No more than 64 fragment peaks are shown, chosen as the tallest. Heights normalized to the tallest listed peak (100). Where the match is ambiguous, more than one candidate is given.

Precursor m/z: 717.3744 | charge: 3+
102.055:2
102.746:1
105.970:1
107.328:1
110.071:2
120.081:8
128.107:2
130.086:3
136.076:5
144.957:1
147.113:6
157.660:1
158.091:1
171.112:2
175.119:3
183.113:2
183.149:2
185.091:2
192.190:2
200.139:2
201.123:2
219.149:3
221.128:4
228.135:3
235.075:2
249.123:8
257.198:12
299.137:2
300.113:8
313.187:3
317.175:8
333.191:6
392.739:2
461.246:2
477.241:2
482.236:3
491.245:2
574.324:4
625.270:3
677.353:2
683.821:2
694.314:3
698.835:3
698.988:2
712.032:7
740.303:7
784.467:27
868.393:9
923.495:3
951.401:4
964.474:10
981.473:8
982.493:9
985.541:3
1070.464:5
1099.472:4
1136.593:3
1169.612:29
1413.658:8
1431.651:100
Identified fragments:
y(1)	175.119
y(4)	461.246
y(5)	574.324
y(7)	784.467
y(7) 2+	392.739
y(9)	985.541
y(11)	1169.612
b(2)	300.113
b(5)	625.270
b(6)	740.303
b(7)	868.393
b(8)	981.473
b(8) 2+	491.245
b(12) 2+	683.821
y(1)-NH3	158.091
b(8)-H2O 2+	482.236
int(PSN)	299.137
E immonium	102.055
Best hit: C[Pyro-carbamidomethyl]RPVEDKLPSNSPLLTGQR
Estimated confidence: 0.75
Measured neutral mass: 2149.101 Da

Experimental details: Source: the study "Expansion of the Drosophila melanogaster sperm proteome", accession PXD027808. Derived from Drosophila melanogaster. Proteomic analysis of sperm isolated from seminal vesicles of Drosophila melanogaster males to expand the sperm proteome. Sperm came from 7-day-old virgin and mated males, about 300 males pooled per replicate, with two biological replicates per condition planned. Sample conditions: strain: w1118; material: sperm from seminal vesicles; time: 7 days old; medium: cornmeal medium. The enzyme used for digestion was trypsin. Data acquired on Q Exactive.